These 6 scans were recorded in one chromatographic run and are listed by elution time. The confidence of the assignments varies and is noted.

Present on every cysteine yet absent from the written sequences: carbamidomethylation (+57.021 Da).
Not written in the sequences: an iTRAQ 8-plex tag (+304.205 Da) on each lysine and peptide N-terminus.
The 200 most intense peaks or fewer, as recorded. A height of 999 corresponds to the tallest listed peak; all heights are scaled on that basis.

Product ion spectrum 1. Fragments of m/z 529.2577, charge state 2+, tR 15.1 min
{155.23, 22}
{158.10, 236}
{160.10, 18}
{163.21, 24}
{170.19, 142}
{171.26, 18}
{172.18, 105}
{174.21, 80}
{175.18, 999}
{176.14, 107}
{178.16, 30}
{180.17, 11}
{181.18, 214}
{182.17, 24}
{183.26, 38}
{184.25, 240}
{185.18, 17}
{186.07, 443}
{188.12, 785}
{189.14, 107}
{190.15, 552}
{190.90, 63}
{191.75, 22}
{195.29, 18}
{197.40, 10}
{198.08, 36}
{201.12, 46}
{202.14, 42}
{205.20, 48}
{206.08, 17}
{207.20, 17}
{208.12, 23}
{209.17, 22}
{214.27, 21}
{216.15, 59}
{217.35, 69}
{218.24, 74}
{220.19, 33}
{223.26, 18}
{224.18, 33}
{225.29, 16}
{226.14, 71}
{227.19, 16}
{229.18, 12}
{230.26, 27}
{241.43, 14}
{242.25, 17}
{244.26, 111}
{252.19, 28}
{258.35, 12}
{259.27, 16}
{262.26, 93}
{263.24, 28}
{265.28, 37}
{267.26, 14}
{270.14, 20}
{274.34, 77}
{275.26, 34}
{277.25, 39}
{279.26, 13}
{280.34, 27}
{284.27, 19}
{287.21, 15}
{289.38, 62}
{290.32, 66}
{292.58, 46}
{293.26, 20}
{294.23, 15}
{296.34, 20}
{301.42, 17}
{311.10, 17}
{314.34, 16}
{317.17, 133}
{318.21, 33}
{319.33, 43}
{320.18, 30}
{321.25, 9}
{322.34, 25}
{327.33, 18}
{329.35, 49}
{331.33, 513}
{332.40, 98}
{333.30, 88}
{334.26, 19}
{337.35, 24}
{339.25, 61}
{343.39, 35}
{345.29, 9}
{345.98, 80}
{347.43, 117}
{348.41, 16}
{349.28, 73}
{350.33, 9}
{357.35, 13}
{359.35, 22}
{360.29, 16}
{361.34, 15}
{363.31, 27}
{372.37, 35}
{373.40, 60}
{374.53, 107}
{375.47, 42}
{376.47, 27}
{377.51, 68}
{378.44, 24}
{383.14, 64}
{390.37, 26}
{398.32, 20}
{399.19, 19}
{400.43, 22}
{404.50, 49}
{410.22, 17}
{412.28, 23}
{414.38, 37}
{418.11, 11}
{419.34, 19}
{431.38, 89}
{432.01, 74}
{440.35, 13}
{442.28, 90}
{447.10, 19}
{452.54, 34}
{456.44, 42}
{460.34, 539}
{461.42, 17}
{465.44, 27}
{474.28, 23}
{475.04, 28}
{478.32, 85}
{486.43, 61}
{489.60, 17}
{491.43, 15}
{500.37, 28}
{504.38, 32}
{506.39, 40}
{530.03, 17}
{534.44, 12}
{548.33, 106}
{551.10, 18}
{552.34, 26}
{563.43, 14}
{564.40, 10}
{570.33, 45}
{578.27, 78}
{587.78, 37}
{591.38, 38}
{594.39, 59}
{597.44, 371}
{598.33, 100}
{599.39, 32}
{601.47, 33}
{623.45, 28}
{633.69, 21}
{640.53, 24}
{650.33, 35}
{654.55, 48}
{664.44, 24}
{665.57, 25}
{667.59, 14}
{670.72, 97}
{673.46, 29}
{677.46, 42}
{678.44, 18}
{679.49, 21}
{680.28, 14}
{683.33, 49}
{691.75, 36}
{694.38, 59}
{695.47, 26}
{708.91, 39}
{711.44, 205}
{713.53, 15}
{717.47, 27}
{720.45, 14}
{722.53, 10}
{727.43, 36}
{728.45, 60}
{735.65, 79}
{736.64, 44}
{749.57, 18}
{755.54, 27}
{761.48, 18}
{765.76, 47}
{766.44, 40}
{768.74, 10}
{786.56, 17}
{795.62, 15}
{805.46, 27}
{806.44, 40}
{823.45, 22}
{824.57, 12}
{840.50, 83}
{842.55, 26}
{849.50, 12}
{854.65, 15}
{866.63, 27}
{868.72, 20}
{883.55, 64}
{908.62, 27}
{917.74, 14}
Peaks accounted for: no ion series assigned
Putative peptide: not identified

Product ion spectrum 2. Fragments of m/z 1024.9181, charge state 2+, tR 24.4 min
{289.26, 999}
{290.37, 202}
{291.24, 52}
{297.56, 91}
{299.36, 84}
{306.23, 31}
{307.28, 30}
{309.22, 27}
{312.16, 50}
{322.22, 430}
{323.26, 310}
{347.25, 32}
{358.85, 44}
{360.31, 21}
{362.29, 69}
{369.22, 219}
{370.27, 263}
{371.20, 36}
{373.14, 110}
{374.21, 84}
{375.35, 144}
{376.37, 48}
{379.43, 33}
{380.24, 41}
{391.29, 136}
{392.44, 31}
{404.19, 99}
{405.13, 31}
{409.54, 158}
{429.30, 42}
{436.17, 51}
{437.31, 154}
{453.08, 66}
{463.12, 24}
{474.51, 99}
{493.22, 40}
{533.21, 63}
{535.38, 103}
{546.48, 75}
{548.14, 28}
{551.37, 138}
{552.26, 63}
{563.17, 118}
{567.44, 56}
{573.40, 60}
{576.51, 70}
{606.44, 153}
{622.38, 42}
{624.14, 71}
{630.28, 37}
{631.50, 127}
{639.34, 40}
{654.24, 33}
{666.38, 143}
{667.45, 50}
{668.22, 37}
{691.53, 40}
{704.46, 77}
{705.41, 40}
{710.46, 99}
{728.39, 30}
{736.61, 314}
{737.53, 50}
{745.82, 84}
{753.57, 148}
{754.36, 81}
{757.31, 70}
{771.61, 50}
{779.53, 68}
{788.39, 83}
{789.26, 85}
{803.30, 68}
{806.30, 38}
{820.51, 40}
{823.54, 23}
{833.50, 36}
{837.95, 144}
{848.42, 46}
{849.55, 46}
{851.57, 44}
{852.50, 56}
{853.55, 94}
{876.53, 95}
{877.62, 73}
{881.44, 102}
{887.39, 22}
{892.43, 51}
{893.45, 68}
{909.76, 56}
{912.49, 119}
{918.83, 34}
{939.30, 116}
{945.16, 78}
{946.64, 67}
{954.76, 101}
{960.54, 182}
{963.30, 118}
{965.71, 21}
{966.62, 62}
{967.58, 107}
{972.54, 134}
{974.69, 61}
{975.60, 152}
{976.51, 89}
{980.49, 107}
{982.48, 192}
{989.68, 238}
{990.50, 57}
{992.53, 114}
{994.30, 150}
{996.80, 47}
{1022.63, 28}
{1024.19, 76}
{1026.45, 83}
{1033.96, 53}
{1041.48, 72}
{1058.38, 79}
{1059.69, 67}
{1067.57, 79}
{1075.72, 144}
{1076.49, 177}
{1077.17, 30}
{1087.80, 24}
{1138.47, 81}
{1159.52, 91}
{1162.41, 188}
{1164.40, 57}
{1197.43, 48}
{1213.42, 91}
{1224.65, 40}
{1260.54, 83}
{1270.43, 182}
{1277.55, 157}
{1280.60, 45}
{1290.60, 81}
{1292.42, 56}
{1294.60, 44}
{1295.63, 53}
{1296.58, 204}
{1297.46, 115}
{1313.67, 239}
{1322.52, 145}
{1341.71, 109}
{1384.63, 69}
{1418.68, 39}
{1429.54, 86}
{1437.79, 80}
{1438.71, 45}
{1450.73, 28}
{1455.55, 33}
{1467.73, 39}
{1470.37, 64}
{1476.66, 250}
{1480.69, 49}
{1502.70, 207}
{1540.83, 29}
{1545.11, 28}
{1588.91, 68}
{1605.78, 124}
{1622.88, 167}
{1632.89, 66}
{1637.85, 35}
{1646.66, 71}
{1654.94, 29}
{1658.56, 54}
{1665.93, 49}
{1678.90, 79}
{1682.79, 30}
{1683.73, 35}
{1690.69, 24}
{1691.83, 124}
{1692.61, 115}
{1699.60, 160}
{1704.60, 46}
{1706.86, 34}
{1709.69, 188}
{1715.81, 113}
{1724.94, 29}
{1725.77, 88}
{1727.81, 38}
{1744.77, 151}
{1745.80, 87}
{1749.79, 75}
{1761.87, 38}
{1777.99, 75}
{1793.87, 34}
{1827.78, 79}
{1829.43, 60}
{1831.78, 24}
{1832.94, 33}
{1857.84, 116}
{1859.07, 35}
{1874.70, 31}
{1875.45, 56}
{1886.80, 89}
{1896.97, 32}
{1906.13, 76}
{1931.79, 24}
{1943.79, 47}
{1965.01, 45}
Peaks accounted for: no ion series assigned
Putative peptide: none found

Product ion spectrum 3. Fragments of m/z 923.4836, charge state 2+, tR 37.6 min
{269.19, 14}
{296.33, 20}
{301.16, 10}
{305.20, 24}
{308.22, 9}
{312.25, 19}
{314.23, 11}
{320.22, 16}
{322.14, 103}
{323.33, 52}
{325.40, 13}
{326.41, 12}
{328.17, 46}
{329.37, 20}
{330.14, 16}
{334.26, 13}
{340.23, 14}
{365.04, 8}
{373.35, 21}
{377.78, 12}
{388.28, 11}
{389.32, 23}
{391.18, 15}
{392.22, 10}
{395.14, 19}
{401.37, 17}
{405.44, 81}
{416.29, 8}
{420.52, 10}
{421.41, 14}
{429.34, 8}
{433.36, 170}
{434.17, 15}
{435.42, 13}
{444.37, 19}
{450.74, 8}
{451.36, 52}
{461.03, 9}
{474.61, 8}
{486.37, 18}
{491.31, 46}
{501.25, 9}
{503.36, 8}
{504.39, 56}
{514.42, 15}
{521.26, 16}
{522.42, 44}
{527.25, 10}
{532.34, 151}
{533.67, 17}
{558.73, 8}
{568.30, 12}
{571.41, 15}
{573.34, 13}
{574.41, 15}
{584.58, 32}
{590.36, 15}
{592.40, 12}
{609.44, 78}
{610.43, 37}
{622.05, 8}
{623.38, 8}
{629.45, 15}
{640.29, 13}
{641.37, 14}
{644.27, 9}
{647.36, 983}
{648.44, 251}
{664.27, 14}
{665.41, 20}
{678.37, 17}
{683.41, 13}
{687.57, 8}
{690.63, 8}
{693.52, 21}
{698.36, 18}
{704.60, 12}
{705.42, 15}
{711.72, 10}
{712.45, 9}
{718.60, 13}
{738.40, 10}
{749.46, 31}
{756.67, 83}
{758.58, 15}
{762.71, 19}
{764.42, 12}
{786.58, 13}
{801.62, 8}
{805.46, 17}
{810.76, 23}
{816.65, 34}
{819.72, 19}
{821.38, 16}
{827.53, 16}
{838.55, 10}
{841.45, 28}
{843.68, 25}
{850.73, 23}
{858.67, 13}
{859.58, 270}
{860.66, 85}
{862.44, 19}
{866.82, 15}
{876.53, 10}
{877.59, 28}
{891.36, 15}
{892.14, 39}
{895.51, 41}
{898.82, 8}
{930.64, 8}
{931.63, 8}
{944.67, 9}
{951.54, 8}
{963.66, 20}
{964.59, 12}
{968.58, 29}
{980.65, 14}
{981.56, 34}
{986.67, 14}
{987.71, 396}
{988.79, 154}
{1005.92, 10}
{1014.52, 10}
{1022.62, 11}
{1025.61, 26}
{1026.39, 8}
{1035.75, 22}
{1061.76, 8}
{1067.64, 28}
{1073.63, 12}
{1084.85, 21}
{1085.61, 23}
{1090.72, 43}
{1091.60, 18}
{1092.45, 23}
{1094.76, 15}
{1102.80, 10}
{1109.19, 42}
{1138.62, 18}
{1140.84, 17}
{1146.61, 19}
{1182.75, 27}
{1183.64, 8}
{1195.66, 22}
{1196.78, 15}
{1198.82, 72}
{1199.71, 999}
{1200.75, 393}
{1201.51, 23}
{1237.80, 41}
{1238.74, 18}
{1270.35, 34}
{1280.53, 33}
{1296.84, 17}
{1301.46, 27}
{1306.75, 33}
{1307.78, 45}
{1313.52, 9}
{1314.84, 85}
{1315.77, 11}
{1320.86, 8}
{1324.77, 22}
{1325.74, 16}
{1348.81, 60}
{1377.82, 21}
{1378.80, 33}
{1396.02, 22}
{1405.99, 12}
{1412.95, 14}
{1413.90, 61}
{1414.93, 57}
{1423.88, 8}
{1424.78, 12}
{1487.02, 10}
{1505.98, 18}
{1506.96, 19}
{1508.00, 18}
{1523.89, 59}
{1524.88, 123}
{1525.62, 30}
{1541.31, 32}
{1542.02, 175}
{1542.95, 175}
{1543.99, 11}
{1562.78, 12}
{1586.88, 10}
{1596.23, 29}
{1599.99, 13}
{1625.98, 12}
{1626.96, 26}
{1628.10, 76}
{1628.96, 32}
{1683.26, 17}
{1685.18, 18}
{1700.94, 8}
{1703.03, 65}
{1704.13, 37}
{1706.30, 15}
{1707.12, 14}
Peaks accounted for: no ion series assigned
Putative peptide: unknown

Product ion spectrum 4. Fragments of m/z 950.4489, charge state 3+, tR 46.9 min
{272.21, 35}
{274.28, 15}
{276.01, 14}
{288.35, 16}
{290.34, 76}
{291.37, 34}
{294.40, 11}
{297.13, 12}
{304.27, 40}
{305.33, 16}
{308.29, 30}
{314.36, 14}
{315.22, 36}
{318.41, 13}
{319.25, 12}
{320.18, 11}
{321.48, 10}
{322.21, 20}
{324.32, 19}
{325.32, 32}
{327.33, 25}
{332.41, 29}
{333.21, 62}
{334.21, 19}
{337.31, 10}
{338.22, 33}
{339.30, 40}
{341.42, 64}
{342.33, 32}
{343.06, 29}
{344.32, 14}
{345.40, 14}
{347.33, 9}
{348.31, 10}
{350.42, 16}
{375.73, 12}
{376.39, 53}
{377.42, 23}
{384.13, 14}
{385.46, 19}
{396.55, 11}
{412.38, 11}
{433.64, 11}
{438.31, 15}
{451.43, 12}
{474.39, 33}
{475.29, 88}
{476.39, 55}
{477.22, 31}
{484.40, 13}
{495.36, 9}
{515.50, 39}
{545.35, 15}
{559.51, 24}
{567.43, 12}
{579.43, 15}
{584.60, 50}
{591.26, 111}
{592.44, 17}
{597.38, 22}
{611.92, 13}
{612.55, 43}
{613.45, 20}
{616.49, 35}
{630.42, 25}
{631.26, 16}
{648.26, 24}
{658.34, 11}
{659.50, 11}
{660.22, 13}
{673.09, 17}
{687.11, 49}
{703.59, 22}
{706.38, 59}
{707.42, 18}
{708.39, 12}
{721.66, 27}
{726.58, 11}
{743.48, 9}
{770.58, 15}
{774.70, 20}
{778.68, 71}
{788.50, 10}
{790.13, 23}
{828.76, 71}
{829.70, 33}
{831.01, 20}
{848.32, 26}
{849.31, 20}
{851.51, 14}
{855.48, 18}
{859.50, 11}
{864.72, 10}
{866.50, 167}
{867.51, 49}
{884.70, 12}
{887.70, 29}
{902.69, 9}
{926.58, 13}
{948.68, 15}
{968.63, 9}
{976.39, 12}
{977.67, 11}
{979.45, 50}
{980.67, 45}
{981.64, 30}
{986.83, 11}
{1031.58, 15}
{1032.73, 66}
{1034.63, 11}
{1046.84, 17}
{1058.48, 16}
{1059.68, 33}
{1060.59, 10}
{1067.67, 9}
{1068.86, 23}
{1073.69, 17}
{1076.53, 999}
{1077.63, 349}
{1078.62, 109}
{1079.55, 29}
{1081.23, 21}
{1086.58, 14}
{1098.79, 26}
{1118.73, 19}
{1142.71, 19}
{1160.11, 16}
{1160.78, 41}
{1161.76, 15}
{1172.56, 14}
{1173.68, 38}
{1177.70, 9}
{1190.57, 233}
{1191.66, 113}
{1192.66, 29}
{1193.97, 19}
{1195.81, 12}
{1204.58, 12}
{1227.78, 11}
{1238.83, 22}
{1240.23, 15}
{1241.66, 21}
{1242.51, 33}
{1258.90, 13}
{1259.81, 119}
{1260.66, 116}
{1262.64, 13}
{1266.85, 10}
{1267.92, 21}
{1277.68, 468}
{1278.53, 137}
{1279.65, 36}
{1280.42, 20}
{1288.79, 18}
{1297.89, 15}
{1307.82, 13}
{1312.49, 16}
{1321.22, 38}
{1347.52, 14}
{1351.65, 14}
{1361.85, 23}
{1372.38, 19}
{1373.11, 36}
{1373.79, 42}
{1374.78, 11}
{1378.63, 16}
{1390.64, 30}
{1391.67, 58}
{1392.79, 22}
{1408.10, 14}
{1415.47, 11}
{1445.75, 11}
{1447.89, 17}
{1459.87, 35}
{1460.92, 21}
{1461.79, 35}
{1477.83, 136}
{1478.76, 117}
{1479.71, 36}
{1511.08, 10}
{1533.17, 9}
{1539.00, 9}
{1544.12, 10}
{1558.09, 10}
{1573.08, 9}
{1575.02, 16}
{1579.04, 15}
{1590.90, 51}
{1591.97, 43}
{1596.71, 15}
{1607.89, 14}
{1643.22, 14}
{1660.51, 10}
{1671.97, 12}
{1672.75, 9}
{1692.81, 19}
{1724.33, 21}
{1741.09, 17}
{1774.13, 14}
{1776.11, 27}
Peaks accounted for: y2 at 290.34, y5 at 591.26, y6 at 706.38, y7 at 866.50, y8 at 979.45, y9 at 1076.53, y10 at 1190.57, y11 at 1277.68, y13 at 1477.83, y14 at 1590.90, b1 at 376.39, b2 at 475.29, b3 at 612.55, b5 at 828.76, b7 at 1032.73, b8 at 1160.78, b9 at 1259.81, b11 at 1459.87, b14++ at 887.70, a3 at 584.60, y5 13C at 592.44, b3 13C at 613.45, y6 13C at 707.42, b5 13C at 829.70, y7 13C at 867.51, y9 13C at 1077.63, b8 13C at 1161.76, y10 13C at 1191.66, b9 13C at 1260.66, y11 13C at 1278.53, b11 13C at 1460.92, y13 13C at 1478.76, y14 13C at 1591.97
Putative peptide: AVHSEGM(ox)QVLSLSNPLCDDGEDR
Certainty: 99%
Error: -0.9 ppm | Bond coverage: 17 of 22

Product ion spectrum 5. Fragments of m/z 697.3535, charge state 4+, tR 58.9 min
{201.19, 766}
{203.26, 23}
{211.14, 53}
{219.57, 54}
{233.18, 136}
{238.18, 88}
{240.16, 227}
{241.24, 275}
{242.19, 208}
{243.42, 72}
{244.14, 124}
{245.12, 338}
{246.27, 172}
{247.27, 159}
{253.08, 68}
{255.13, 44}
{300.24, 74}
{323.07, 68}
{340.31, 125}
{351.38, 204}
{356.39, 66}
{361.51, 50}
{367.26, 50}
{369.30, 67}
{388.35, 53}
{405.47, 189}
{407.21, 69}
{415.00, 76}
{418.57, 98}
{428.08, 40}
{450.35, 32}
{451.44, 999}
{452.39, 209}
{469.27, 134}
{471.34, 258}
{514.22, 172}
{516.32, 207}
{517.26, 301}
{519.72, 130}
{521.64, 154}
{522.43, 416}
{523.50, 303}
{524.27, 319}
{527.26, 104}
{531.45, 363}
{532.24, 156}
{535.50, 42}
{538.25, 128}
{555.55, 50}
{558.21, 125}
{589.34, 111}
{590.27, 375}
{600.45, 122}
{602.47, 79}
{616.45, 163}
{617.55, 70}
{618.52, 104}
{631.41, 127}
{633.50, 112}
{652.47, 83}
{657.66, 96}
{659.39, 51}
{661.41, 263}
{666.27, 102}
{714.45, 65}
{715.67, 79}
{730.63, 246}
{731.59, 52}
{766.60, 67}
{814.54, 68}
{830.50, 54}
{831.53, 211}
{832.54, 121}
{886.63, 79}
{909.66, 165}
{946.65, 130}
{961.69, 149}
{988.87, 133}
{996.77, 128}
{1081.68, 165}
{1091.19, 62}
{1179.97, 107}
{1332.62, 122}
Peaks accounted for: no ion series assigned
Putative peptide: none found

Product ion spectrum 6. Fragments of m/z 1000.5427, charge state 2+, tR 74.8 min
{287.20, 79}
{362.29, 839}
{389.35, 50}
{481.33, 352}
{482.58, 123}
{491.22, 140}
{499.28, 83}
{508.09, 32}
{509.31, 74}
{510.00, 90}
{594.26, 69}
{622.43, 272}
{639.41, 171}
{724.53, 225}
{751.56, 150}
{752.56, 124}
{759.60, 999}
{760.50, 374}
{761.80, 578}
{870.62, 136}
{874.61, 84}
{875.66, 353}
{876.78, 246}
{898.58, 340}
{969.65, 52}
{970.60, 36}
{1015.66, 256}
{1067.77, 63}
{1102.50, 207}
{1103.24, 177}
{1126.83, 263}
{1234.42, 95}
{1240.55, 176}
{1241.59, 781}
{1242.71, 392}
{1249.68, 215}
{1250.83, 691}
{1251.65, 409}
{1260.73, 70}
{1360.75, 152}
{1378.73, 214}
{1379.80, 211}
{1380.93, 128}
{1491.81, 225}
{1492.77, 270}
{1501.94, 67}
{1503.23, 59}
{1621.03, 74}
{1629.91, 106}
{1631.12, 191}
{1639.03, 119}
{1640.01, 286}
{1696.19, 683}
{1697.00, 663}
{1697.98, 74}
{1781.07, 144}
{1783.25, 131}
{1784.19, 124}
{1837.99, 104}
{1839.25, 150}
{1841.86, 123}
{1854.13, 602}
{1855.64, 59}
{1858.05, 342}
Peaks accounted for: y4 at 499.28, y6 at 759.60, y7 at 874.61, y9 at 1102.50, y10 at 1249.68, y11 at 1378.73, y12 at 1491.81, y13 at 1639.03, b1 at 362.29, b2 at 509.31, b3 at 622.43, b4 at 751.56, b5 at 898.58, b8 at 1241.59, b10 at 1501.94, b11 at 1629.91, y13-H2O at 1621.03, b2-H2O at 491.22, a5 at 870.62, a6 at 969.65, a2 or y4-H2O at 481.33, y11-H2O or a9 at 1360.75, y6 13C at 760.50, b8 13C at 1242.71, y11 13C at 1379.80
Putative peptide: GFLEFVEDFIQVPR
Certainty: 99%
Error: -0.7 ppm | Bond coverage: 9 of 13

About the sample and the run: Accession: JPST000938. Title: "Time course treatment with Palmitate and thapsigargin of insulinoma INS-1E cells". The origin of the sample is Rattus rattus. Experimental condition: material: INS-1E insulinoma cells; strain: INS-1E. Protease used: trypsin. The instrument in this experiment was LTQ Orbitrap Velos; ions were fragmented by CID. MS2 resolution: low (0.5 m/z tolerance).